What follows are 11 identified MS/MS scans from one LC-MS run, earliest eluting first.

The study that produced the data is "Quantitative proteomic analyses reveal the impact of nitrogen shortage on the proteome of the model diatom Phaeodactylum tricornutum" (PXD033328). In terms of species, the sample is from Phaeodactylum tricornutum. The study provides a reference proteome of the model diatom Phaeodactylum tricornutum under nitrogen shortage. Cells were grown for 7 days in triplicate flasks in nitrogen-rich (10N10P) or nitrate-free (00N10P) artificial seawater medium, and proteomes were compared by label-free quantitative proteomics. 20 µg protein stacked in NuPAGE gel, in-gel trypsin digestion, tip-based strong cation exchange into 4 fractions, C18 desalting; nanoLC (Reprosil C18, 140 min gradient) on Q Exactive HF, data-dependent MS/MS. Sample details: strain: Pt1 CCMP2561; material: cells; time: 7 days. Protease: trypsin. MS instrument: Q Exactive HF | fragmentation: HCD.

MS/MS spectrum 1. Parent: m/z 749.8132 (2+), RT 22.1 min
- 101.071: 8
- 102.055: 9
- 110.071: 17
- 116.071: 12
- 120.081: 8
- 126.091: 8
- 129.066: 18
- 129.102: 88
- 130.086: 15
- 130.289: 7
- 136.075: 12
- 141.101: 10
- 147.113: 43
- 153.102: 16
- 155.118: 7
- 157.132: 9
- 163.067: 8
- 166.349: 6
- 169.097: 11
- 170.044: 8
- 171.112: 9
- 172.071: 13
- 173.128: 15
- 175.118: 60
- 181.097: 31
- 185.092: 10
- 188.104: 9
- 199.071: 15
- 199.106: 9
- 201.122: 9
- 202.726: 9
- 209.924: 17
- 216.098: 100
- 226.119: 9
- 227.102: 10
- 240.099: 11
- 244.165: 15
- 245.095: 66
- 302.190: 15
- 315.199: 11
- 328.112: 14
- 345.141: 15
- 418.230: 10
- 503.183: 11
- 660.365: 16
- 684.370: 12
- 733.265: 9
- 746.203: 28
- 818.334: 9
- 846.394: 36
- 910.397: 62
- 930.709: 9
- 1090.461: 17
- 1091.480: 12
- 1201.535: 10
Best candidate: TNEPM(+15.99)PEEM(+15.99)FNK - fairly confident
Mods: oxidation on M5 and oxidation on M9 | Calculated mass: 1497.6116 Da | Intensity explained: 41% | Species: Phaeodactylum tricornutum | Measured neutral mass: 1497.612 Da
Assigned peaks:
  147.113 y(1)
  910.397 y(7)
  216.098 b(2)
  345.141 b(3)
  129.102 y(1)-H2O
  130.086 y(1)-NH3
  846.394 y(7)-CH4SO
  199.071 b(2)-NH3
  328.112 b(3)-NH3
  188.104 a(2)
  503.183 int. M(+15.99)PEE
  102.055 imm. E
  120.081 imm. F

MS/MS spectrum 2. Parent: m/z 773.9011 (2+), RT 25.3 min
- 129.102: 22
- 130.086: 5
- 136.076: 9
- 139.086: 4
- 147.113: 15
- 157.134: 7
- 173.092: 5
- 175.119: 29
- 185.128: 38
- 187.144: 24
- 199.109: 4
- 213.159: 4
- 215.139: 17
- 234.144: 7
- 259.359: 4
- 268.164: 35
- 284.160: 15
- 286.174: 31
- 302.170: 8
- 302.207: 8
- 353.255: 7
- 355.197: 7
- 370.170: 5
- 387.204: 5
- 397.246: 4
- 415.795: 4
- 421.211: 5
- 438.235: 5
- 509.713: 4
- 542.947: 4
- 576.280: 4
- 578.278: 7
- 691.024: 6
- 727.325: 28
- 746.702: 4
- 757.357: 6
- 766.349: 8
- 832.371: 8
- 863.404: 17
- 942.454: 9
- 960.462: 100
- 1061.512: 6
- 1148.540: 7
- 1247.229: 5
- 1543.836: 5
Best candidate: LATLSTPPSTTGADSK - confident
Mods: none | Calculated mass: 1545.7886 Da | Intensity explained: 68% | Species: Phaeodactylum tricornutum | Measured neutral mass: 1545.788 Da
Assigned peaks:
  147.113 y(1)
  234.144 y(2)
  578.278 y(6)
  766.349 y(8)
  863.404 y(9)
  960.462 y(10)
  1061.512 y(11)
  1148.540 y(12)
  185.128 b(2)
  286.174 b(3)
  129.102 y(1)-H2O
  130.086 y(1)-NH3
  942.454 y(10)-H2O
  268.164 b(3)-H2O
  157.134 a(2)
  173.092 int. AT
  187.144 int. TL-CO
  215.139 int. TL
  284.160 int. TLS-H2O
  302.170 int. TLS

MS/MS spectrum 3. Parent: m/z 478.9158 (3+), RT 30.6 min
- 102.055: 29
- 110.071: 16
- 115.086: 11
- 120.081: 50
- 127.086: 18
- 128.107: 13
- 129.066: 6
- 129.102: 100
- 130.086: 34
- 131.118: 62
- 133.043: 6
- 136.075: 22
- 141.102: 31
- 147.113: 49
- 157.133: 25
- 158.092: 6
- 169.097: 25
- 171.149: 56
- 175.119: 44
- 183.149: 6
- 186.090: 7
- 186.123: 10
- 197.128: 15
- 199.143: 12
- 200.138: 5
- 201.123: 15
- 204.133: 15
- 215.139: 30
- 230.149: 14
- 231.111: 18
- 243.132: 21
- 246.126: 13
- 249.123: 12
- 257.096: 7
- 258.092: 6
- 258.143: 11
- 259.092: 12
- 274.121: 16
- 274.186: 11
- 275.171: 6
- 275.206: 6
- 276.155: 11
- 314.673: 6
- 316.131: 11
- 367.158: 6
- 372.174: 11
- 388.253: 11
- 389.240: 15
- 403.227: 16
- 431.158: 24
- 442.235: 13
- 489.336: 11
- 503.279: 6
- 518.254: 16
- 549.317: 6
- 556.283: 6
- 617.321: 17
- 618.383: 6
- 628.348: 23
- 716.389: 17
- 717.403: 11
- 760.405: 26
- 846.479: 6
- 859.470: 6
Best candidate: LC(+57.02)PAM(+15.99)DIELTKK - fairly confident
Mods: carbamidomethylation on C2 and oxidation on M5 | Calculated mass: 1433.7258 Da | Intensity explained: 24% | Species: Phaeodactylum tricornutum | Measured neutral mass: 1433.726 Da
Assigned peaks:
  147.113 y(1)
  275.206 y(2)
  489.336 y(4)
  618.383 y(5)
  846.479 y(7)
  274.121 b(2)
  129.102 y(1)-H2O
  130.086 y(1)-NH3
  246.126 a(2)
  102.055 imm. E
  133.043 imm. C(cam)

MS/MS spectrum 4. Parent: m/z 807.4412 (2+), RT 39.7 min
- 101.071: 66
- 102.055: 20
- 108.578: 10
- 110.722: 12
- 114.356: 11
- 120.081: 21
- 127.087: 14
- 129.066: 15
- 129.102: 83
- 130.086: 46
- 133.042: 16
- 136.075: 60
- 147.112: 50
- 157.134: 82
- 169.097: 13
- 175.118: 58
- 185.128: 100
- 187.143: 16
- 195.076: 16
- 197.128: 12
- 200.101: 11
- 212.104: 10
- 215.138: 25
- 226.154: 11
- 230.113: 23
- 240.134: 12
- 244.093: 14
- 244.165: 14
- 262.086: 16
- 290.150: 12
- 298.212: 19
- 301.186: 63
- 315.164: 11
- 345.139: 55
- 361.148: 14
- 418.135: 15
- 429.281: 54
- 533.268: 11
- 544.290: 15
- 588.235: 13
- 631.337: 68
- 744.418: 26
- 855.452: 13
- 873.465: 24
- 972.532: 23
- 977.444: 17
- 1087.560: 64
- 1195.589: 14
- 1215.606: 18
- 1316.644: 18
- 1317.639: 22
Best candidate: ALITQDVEISDKGPK - confident
Mods: none | Calculated mass: 1612.8672 Da | Intensity explained: 68% | Species: Phaeodactylum tricornutum | Measured neutral mass: 1612.868 Da
Assigned peaks:
  147.112 y(1)
  244.165 y(2)
  301.186 y(3)
  429.281 y(4)
  631.337 y(6)
  744.418 y(7)
  873.465 y(8)
  972.532 y(9)
  1087.560 y(10)
  185.128 b(2)
  298.212 b(3)
  129.102 y(1)-H2O
  130.086 y(1)-NH3
  226.154 y(2)-H2O
  855.452 y(8)-H2O
  157.134 a(2)
  187.143 int. IT-CO
  197.128 int. IT-H2O
  212.104 int. TQ-H2O
  215.138 int. IT
  230.113 int. TQ
  244.093 int. QD
  345.139 int. TQD
  101.071 imm. Q
  102.055 imm. E

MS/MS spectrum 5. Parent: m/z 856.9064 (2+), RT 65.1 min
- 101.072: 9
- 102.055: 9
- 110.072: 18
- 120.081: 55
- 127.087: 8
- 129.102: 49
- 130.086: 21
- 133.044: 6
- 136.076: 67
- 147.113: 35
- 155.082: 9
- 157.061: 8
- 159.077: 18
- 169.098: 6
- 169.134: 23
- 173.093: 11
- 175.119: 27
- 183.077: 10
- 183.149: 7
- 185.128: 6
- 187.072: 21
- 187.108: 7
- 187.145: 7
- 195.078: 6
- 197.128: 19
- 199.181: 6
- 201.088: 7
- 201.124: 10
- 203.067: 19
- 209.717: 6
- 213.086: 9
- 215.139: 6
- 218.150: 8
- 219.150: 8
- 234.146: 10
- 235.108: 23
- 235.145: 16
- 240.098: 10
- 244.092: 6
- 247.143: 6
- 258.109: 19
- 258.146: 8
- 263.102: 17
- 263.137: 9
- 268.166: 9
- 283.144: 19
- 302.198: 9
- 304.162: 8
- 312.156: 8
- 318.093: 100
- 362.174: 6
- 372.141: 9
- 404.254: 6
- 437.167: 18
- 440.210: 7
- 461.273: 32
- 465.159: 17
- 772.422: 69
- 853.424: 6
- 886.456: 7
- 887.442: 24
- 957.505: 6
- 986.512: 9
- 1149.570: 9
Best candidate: SDDFVYVDPVDGSVAK - confident
Mods: none | Calculated mass: 1711.7941 Da | Intensity explained: 68% | Species: Phaeodactylum tricornutum | Measured neutral mass: 1711.798 Da
Assigned peaks:
  147.113 y(1)
  218.150 y(2)
  404.254 y(4)
  461.273 y(5)
  772.422 y(8)
  887.442 y(9)
  986.512 y(10)
  1149.570 y(11)
  203.067 b(2)
  318.093 b(3)
  465.159 b(4)
  129.102 y(1)-H2O
  130.086 y(1)-NH3
  201.124 y(2)-NH3
  437.167 a(4)
  169.098 int. SV-H2O
  169.134 int. PV-CO
  187.108 int. SV
  197.128 int. PV
  213.086 int. DP
  219.150 int. FV-CO
  235.108 int. DF-CO
  235.145 int. VY-CO
  247.143 int. FV
  258.146 int. SVA
  263.102 int. DF
  263.137 int. VY
  312.156 int. VDP
  362.174 int. DFV
  120.081 imm. F
  136.076 imm. Y

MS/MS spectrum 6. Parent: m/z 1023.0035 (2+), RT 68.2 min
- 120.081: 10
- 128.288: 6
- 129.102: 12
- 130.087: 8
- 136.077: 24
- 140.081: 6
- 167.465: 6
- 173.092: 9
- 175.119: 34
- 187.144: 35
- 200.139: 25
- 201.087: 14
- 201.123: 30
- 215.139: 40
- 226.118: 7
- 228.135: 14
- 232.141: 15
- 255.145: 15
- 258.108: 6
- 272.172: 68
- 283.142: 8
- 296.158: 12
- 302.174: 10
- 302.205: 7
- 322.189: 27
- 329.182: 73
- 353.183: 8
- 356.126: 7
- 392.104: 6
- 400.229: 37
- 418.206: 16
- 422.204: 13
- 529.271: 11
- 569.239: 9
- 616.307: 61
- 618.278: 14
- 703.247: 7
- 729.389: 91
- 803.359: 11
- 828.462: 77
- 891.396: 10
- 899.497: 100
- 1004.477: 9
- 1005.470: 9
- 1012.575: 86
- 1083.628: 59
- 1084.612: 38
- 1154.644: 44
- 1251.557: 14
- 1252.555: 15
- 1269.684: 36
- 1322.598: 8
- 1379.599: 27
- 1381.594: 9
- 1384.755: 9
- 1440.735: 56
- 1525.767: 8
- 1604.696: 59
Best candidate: EALGSM(+15.99)GNDAALAVLSEQPR - confident
Mods: oxidation on M6 | Calculated mass: 2043.9895 Da | Intensity explained: 58% | Species: Phaeodactylum tricornutum | Measured neutral mass: 2043.992 Da
Assigned peaks:
  175.119 y(1)
  272.172 y(2)
  400.229 y(3)
  529.271 y(4)
  616.307 y(5)
  729.389 y(6)
  828.462 y(7)
  899.497 y(8)
  1012.575 y(9)
  1083.628 y(10)
  1154.644 y(11)
  1269.684 y(12)
  1440.735 y(14)
  201.087 b(2)
  255.145 y(2)-NH3
  296.158 b(3)-H2O
  353.183 b(4)-H2O
  173.092 a(2)
  201.123 int. LS
  226.118 int. QP
  258.108 int. EQ
Likely interfering peptide: TINLPQGASC(+57.02)LC(+57.02)LAEGEGR (2+), giving b(2) 215.139, y(2) 232.141, b(3) 329.182, y(4) 418.206, y(8) 891.396, y(9) 1004.477, y(13) 1379.599

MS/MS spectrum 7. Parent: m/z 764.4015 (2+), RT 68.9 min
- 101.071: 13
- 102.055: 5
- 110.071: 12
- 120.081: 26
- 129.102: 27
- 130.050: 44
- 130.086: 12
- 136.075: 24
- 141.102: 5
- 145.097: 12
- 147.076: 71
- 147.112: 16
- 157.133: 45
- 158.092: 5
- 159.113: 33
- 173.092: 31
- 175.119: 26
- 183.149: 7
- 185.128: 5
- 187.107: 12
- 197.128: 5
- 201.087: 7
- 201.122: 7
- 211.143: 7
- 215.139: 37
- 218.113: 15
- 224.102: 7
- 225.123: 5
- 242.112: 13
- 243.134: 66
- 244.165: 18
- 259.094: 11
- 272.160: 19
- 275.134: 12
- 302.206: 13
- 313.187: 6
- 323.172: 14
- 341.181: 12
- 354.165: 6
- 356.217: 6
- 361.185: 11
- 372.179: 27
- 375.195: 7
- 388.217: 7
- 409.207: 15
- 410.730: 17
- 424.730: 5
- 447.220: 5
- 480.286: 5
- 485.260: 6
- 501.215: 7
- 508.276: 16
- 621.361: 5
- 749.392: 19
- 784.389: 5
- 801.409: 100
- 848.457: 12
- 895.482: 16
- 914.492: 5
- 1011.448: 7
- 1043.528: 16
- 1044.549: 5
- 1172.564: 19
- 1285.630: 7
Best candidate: IEIEEIPLTEGER - confident
Mods: none | Calculated mass: 1526.7828 Da | Intensity explained: 32% | Species: Phaeodactylum tricornutum | Measured neutral mass: 1526.788 Da
Assigned peaks:
  175.119 y(1)
  361.185 y(3)
  801.409 y(7)
  914.492 y(8)
  1043.528 y(9)
  1172.564 y(10)
  243.134 b(2)
  356.217 b(3)
  485.260 b(4)
  158.092 y(1)-NH3
  784.389 y(7)-NH3
  225.123 b(2)-H2O
  215.139 a(2)
  354.165 int. EIE-H2O
  372.179 int. EIE
  102.055 imm. E

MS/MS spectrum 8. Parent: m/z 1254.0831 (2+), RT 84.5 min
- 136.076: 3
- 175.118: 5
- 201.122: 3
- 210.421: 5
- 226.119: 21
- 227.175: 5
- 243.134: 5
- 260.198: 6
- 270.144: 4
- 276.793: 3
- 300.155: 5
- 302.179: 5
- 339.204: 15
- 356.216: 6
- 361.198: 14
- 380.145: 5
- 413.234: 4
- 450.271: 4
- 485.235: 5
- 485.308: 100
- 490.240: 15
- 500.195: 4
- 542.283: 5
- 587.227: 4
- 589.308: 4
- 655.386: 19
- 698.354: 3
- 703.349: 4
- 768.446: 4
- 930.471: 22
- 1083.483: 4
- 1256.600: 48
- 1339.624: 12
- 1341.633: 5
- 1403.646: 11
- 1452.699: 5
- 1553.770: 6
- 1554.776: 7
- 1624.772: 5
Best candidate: LSDDSSLTATLM(+15.99)PNDNLNVEWR - fairly confident
Mods: oxidation on M12 | Calculated mass: 2506.1646 Da | Intensity explained: 36% | Measured neutral mass: 2506.152 Da
Assigned peaks:
  175.118 y(1)
  361.198 y(2)
  490.240 y(3)
  589.308 y(4)
  703.349 y(5)
  930.471 y(7)
  1256.600 y(10)
  1403.646 y(11)
  201.122 b(2)
  1553.770 y(13)-CH4SO
  500.195 b(5)-H2O
  587.227 b(6)-H2O
  1554.776 y(13)-CH4SO+i

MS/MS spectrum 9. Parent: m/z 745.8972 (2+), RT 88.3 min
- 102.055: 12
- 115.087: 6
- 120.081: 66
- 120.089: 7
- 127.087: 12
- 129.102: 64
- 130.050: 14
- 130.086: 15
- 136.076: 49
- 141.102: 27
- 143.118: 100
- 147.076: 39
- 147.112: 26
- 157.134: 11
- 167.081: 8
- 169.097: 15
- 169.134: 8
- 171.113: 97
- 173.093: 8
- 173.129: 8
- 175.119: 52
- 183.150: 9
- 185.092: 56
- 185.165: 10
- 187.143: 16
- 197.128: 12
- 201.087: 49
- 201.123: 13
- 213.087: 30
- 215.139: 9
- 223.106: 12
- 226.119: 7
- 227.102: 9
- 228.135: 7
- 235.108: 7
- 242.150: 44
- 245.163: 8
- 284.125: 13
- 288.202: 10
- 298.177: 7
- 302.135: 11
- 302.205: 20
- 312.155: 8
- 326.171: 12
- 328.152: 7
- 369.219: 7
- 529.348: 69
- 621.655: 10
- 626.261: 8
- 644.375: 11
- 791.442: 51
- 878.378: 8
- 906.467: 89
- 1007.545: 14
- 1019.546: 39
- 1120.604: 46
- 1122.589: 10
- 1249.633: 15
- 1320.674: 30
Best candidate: AVAETIDFDQLIR - confident
Mods: none | Calculated mass: 1489.7777 Da | Intensity explained: 59% | Species: Phaeodactylum tricornutum | Measured neutral mass: 1489.780 Da
Assigned peaks:
  175.119 y(1)
  288.202 y(2)
  529.348 y(4)
  644.375 y(5)
  791.442 y(6)
  906.467 y(7)
  1019.546 y(8)
  1120.604 y(9)
  1249.633 y(10)
  1320.674 y(11)
  171.113 b(2)
  242.150 b(3)
  143.118 a(2)
  173.093 int. AE-CO
  187.143 int. TI-CO
  197.128 int. TI-H2O
  201.087 int. AE
  215.139 int. TI
  284.125 int. AET-H2O
  302.135 int. AET
  102.055 imm. E
  120.081 imm. F

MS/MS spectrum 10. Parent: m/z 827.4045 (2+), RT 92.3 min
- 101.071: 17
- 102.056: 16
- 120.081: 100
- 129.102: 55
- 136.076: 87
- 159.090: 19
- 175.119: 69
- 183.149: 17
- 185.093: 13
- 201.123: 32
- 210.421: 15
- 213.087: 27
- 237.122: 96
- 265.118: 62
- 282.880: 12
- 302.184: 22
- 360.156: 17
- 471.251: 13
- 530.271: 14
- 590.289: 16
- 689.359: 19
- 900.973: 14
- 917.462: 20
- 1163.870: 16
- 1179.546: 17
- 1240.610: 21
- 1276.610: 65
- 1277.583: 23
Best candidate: TYIPDFLDVSAGEAR - fairly confident
Mods: none | Calculated mass: 1652.8046 Da | Intensity explained: 68% | Species: Phaeodactylum tricornutum | Measured neutral mass: 1652.794 Da
Assigned peaks:
  175.119 y(1)
  689.359 y(7)
  917.462 y(9)
  1179.546 y(11)
  1276.610 y(12)
  265.118 b(2)
  590.289 b(5)
  237.122 a(2)
  185.093 int. PD-CO
  213.087 int. PD
  360.156 int. PDF
  102.056 imm. E
  120.081 imm. F
  136.076 imm. Y

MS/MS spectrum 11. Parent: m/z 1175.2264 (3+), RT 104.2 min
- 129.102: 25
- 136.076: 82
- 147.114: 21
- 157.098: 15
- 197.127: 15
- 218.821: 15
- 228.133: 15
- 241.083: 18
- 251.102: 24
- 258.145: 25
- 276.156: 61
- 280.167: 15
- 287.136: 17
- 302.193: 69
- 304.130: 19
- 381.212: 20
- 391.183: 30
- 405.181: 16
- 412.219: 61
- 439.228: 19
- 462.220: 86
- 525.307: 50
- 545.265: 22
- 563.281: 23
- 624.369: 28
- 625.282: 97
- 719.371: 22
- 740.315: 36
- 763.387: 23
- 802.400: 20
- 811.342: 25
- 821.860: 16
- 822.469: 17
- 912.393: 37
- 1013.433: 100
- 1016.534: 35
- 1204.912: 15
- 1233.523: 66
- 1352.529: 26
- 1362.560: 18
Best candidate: YSAQLGVTPVPSLNLVYTEEEGYTTADYADEK - fairly confident
Mods: none | Calculated mass: 3522.6566 Da | Intensity explained: 78% | Species: Phaeodactylum tricornutum | Measured neutral mass: 3522.657 Da
Assigned peaks:
  147.114 y(1)
  276.156 y(2)
  391.183 y(3)
  462.220 y(4)
  625.282 y(5)
  740.315 y(6)
  811.342 y(7)
  912.393 y(8)
  1013.433 y(9)
  1233.523 y(11)
  1362.560 y(12)
  251.102 b(2)
  563.281 b(5)
  719.371 b(7)
  1016.534 b(10)
  129.102 y(1)-H2O
  258.145 y(2)-H2O
  304.130 b(3)-H2O
  545.265 b(5)-H2O
  802.400 b(8)-H2O
  157.098 int. GV
  197.127 int. PV
  228.133 int. LN
  287.136 int. SAQ
  381.212 int. PVPS
  412.219 int. PSLN
  624.369 int. PSLNLV
  136.076 imm. Y